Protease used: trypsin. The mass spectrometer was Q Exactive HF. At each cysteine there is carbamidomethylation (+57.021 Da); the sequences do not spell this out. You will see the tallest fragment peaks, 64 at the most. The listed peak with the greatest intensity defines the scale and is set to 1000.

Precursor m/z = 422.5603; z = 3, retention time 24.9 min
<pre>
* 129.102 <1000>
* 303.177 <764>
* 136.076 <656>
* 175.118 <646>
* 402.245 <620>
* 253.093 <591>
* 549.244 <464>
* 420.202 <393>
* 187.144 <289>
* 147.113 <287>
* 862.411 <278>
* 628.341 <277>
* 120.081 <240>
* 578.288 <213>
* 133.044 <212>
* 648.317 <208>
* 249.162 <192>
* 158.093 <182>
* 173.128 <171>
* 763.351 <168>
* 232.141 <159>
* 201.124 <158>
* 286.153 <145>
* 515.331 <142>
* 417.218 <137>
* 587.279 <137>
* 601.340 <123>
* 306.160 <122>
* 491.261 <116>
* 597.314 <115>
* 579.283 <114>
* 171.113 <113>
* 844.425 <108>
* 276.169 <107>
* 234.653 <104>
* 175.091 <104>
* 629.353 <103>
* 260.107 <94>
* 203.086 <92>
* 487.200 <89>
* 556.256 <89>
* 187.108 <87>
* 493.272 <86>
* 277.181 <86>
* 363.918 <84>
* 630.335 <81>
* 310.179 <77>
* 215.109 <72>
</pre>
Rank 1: KFKVDVENMR (confident)
Theoretical neutral mass: 1264.6598 Da | Intensity explained: 27% | Backbone bonds with an ion: 8 of 9 | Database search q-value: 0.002 | Residues the ladder does not order: K1-F2
Fragment assignments: 120.081 = immonium F; 158.093 = y1-NH3; 175.118 = y1; 276.169 = b2; 306.160 = y2; 420.202 = y3; 549.244 = y4; 601.340 = b5-NH3; 648.317 = y5; 763.351 = y6; 862.411 = y7